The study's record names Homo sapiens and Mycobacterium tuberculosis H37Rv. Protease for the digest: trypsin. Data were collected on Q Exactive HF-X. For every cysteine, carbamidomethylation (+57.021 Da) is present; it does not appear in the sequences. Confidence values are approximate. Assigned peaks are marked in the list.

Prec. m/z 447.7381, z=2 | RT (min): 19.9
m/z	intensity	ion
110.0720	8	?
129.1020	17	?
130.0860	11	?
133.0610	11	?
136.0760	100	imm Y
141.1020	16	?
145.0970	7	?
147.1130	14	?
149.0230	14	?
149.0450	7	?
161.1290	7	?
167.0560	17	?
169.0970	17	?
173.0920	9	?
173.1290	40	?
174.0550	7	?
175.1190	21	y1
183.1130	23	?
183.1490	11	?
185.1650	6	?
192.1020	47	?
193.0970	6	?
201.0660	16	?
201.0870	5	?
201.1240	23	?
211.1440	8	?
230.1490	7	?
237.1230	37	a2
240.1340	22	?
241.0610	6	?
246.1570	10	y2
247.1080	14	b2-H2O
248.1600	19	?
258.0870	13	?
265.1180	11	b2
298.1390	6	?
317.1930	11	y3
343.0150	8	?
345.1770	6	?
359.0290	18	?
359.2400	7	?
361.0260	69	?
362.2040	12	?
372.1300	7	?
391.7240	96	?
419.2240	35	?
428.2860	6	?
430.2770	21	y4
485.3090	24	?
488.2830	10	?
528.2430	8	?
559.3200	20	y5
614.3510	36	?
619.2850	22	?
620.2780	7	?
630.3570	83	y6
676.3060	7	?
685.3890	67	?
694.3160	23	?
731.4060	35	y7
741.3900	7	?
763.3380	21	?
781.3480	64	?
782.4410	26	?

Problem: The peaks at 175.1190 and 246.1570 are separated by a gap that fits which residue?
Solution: Measured gap 71.0380 versus residue mass 71.0371: a match to alanine (A).

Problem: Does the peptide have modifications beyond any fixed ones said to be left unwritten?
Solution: No modification to report.

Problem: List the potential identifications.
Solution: YTAELAAR (very strong, 99%)